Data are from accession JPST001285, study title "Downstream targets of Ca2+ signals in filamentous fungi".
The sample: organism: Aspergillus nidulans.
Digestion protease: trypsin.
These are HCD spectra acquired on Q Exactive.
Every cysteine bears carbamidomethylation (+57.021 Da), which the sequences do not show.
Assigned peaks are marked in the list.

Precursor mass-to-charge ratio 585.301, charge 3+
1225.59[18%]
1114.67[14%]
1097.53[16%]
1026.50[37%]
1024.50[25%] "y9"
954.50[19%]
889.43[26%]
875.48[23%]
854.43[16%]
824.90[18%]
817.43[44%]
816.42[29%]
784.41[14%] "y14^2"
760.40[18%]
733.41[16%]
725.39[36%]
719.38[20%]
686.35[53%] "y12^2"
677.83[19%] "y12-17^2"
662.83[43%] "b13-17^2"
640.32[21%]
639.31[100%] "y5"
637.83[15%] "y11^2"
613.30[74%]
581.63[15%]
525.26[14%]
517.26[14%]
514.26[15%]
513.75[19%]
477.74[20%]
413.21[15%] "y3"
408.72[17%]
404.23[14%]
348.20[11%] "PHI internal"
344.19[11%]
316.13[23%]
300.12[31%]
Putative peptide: ADPVPHISNALPEHEK
Confidence: probable
PTMs: none | Chemical formula: C77H120N22O25 | Bonds covered: 6 of 15 | Neutral mass: 1752.881 Da | Order taken from the database: A1-D2, P3-V4, H6-I7, S8-L11, P12-E13, H14-K16